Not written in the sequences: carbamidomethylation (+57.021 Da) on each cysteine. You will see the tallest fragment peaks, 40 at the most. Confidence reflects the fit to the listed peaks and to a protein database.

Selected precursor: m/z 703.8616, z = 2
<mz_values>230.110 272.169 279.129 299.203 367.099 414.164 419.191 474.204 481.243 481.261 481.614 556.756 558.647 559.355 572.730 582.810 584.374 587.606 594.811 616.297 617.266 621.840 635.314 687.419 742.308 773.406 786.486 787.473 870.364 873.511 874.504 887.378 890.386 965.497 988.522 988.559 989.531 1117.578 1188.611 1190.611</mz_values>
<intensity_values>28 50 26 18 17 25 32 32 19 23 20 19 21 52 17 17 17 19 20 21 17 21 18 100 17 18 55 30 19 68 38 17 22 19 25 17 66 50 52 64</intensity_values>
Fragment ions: y4+ = 559.355 | y5+ = 687.419 | y6+ = 786.486 | y7+ = 873.511 | y8+ = 988.559 | y9+ = 1117.578 | y10+ = 1188.611 | y10++ = 594.811 | b4+ = 419.191
Putative IDs:
  FAAEDSVQWLLK (0.99)
Mass error: -11.0 ppm
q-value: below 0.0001
Observed mass: 1405.709 Da

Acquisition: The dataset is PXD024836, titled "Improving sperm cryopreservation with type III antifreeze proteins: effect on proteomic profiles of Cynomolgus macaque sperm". Conditions of this sample: organism: Macaca fascicularis; material: sperm. Digestion protease: trypsin. Spectra were acquired on timsTOF Pro.